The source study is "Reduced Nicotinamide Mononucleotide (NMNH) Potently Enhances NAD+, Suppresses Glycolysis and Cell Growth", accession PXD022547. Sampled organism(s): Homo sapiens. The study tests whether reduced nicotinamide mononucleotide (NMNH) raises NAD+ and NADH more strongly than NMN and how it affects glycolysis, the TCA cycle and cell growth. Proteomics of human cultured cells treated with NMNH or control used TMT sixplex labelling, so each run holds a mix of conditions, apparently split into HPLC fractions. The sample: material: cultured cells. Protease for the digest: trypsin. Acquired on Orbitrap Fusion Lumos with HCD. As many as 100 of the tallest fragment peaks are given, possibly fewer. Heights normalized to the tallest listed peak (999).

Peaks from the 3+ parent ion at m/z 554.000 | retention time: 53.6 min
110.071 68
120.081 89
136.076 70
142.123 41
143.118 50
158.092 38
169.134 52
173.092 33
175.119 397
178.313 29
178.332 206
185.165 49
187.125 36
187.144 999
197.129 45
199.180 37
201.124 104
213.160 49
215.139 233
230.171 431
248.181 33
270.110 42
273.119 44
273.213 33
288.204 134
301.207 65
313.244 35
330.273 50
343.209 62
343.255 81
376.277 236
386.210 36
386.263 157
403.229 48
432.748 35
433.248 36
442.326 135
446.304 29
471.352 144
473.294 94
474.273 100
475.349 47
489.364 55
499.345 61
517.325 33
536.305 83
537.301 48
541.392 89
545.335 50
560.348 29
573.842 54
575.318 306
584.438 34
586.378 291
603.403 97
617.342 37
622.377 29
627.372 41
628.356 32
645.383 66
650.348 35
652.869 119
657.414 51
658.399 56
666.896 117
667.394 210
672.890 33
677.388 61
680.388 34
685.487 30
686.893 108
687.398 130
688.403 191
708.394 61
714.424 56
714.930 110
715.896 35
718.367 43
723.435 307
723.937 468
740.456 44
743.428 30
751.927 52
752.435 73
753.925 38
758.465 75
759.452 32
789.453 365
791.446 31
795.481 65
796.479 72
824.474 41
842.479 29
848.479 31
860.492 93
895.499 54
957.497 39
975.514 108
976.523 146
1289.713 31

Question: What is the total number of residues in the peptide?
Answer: It has 13 residues.

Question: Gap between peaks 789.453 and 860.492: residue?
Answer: Taking the difference yields 71.039, in agreement with alanine (A), residue mass 71.037.

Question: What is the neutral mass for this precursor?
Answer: The expression (m/z − 1.00728) × 3 evaluates to 1658.978 Da.

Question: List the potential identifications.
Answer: TILK[+229.1629]DATLTALDR, probability 99%

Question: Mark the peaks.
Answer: 175.119 = y1; 403.229 = y3; 474.273 = y4; 575.318 = y5; 688.403 = y6; 789.453 = y7; 860.492 = y8; 975.514 = y9; 666.896 = y10^2+; 723.435 = y11^2+; 215.139 = b2; 685.487 = b4; 743.428 = b12^2+; 158.092 = y1-NH3; 273.119 = y2-NH3; 386.210 = y3-NH3; 842.479 = y8-H2O; 957.497 = y9-H2O; 714.424 = y11-H2O^2+; 714.930 = y11-NH3^2+; 197.129 = b2-H2O; 187.144 = a2; 584.438 = int. ILK[+229.1629]; 586.378 = int. LK[+229.1629]D; 645.383 = int. K[+229.1629]DAT; 657.414 = int. LK[+229.1629]DA; 230.171 = cleaved tag; 723.937 = y11^2+ isotope

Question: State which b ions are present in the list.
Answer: b2, b4 and b12.

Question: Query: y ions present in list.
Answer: y1, y3, y4, y5, y6, y7, y8, y9, y10 and y11.

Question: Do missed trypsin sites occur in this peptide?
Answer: The peptide has 1, after K4.

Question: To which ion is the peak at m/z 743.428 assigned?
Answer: The m/z 743.428 peak is b12^2+, meaning the first 12 residues (TILKDATLTALD), charge 2+.